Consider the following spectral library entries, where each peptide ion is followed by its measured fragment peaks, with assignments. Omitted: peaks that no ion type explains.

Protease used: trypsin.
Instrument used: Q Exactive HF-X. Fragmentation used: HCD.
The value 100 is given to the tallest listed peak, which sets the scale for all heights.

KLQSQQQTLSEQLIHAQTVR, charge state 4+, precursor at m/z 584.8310
101.073 51 Q immonium
102.057 20 E immonium
110.073 14 H immonium
175.122 26 y1
345.145 26 SEQ internal
356.202 22 y6(2+)
370.251 35 b3
412.745 13 y7(2+)
458.231 22 LSEQ internal
471.757 14 b8(2+)
503.301 20 y4
524.314 13 y9-18(2+)
524.808 20 y9-17(2+)
568.321 14 b5-17
574.338 48 y5
597.841 21 y10(2+)
641.358 100 y11(2+)
697.901 40 y12(2+)
711.399 93 y6
748.423 32 y13(2+)
824.485 42 y7
937.570 18 y8
Confidence: 0.99

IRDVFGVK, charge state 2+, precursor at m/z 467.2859
120.082 22 F immonium
129.104 78 y1-18
130.088 72 y1-17
147.115 100 y1
246.184 12 y2
253.170 6 b2-17
303.207 14 y3
385.224 7 b3
458.775 9 prec-17(2+)
484.292 8 b4
631.360 11 b5
646.353 6 y6-18
664.377 6 y6
688.386 76 b6
759.461 52 a7
787.459 37 b7
Confidence: 0.99